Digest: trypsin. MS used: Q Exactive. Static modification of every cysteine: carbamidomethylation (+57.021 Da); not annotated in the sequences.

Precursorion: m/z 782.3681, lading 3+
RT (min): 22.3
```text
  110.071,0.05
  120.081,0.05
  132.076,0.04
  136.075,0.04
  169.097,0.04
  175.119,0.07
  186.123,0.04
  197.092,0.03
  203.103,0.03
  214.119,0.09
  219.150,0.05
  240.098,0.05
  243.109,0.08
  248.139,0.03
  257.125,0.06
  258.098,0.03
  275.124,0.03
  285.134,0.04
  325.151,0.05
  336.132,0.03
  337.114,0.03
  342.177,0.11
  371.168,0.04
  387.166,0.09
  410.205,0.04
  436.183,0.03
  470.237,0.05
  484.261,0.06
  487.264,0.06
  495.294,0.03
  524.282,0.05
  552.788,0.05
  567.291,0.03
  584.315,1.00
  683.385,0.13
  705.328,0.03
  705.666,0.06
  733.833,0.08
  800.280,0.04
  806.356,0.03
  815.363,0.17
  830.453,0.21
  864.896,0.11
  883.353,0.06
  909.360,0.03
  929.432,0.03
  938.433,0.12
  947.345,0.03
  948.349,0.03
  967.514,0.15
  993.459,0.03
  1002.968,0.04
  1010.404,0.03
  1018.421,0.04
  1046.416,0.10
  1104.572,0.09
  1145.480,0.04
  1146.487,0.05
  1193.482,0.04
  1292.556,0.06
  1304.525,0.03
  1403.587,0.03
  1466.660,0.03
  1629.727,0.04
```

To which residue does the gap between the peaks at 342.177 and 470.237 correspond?
The two peaks differ by 128.060; this matches glutamine (Q), residue mass 128.059.

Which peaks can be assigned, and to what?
[(175.119, "y1 +R"), (487.264, "y4 +PSQ"), (584.315, "y5 +P"), (683.385, "y6 +V"), (830.453, "y7 +F"), (967.514, "y8 +H"), (484.261, "y8^2"), (1104.572, "y9 +H"), (552.788, "y9^2"), (1466.660, "y12 +SCD"), (733.833, "y12^2"), (1629.727, "y13 +Y"), (815.363, "y13^2"), (864.896, "y14^2 +V"), (938.433, "y15^2 +F"), (214.119, "b2 +VN"), (342.177, "b3 +Q"), (470.237, "b4 +Q"), (567.291, "y5-NH3"), (806.356, "y13-H2O^2"), (929.432, "y15-H2O^2"), (993.459, "y16-H2O^2"), (197.092, "b2-NH3"), (325.151, "b3-NH3"), (186.123, "a2"), (243.109, "int NQ"), (257.125, "int QQ"), (275.124, "int HH"), (285.134, "int HF"), (371.168, "int NQQ"), (410.205, "int FVY"), (110.071, "H immonium"), (120.081, "F immonium"), (136.075, "Y immonium")]

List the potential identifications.
VNQQFVYSCDHHFVPPSQR
P(correct): 0.99

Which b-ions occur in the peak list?
b2, b3 and b4.

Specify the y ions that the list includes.
y1, y4, y5, y6, y7, y8, y9, y12, y13, y14 and y15.

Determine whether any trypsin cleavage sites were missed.
Zero.

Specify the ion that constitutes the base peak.
The ion y5 accounts for m/z 584.315: the last 5 residues (PPSQR), charge 1+.